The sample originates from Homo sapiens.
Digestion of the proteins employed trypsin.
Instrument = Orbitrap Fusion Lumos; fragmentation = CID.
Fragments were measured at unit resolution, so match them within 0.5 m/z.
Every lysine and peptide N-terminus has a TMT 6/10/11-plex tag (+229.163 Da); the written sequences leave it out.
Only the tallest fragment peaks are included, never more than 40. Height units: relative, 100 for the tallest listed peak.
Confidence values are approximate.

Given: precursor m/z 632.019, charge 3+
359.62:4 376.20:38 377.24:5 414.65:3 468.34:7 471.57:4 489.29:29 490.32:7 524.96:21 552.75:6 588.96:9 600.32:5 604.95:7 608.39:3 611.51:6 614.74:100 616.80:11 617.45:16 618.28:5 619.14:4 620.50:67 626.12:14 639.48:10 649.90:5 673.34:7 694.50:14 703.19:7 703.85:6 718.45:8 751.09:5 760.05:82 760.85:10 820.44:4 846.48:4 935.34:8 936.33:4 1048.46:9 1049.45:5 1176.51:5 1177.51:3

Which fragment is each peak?
- 376.20: y1
- 489.29: y2
- 617.45: y3
- 359.62: y4²⁺
- 846.48: y5
- 611.51: y8²⁺
- 673.34: b4
- 820.44: b5
- 935.34: b6
- 468.34: b6²⁺
- 1048.46: b7
- 524.96: b7²⁺
- 1176.51: b8
- 588.96: b8²⁺
- 639.48: b9²⁺
- 703.19: b10²⁺
- 760.05: b11²⁺
- 600.32: y3-NH3
- 694.50: b10-H2O²⁺
- 626.12: p-H2O³⁺
- 377.24: y1 isotope
- 490.32: y2 isotope
- 618.28: y3 isotope
- 936.33: b6 isotope
- 1049.45: b7 isotope
- 1177.51: b8 isotope

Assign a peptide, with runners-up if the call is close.
DNTIM(ox)DLQTQLK
Probability: 99%

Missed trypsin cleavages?
No.